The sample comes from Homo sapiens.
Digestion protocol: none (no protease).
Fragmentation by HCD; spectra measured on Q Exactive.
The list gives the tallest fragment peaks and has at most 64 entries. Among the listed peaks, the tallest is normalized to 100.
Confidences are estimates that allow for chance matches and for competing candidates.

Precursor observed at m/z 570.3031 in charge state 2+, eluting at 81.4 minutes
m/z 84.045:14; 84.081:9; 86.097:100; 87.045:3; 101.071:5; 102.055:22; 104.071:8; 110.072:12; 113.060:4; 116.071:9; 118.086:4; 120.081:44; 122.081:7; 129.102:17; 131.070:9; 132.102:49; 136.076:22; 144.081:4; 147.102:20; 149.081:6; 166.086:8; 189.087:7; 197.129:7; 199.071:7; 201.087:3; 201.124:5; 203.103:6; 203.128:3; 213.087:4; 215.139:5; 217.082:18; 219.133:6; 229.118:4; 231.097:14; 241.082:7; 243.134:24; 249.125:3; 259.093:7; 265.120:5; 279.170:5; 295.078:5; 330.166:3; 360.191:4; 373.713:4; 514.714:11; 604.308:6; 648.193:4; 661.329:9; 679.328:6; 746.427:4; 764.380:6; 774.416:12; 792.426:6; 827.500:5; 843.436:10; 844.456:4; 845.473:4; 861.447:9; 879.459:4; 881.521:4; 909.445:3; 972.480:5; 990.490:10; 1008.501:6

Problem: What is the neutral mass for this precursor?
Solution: Multiplying (m/z − 1.00728) by 2 gives a neutral mass of 1138.592 Da.

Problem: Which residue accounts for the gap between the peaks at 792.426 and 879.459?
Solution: The gap equals 87.033 and corresponds to serine (S), which has a residue mass of 87.032.

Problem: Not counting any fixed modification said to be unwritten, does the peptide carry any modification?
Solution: No.

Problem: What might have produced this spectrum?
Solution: EELLHGISEL - 0.99

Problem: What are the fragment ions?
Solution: y1 132.102, b2 259.093, b7 792.426, b8 879.459, b9 1008.501, y2-H2O 243.134, y3-H2O 330.166, b2-H2O 241.082, b5-H2O 604.308, b6-H2O 661.329, b7-H2O 774.416, b8-H2O 861.447, b9-H2O 990.490, a1 102.055, a2 231.097, int. SE-CO 189.087, int. SE-H2O 199.071, int. IS 201.124, int. SE 217.082, imm. E-H2O 84.045, imm. L/I 86.097, imm. H 110.072

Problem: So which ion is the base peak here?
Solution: m/z 86.097: imm. L/I, the immonium ion of leucine or isoleucine.